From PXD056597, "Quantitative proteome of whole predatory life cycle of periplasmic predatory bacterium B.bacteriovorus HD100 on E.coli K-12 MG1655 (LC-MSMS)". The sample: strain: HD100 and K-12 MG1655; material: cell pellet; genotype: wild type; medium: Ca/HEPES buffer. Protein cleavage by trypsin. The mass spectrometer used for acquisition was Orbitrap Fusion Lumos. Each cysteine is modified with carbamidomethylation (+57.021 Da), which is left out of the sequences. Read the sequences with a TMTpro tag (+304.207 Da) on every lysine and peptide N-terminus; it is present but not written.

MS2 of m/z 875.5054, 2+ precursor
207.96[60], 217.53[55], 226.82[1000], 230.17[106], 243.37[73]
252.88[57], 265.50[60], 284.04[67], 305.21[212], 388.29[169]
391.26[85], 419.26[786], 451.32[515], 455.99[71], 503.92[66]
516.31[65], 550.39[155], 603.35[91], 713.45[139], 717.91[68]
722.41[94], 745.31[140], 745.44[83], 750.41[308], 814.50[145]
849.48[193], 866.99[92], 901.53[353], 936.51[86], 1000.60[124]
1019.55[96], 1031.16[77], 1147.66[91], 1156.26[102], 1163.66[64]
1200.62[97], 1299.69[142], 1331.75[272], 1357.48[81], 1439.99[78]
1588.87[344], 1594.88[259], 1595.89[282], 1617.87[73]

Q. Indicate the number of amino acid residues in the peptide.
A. The peptide has 10 residues.

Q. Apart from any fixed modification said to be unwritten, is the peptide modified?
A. No, there is none to report.

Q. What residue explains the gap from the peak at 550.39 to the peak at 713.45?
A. Between the peaks lies a gap of 163.06, matching tyrosine (Y), for which the residue mass is 163.06.

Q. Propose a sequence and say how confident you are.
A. NPSFVSTYVK
Confidence: near certain

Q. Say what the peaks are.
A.
* 305.21 = intact tag
* 391.26 = a1
* 419.26 = b1
* 451.32 = y1
* 516.31 = b2
* 550.39 = y2
* 603.35 = b3
* 713.45 = y3
* 750.41 = b4
* 814.50 = y4
* 849.48 = b5
* 866.99 = precursor-NH3 2+
* 901.53 = y5
* 936.51 = b6
* 1000.60 = y6
* 1019.55 = b7-H2O
* 1147.66 = y7
* 1200.62 = b8
* 1299.69 = b9
* 1331.75 = y9

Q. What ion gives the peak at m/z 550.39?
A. m/z 550.39 is assigned as y2, that is, the last 2 residues (VK), charge 1+.

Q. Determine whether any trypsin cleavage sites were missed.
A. The peptide contains none.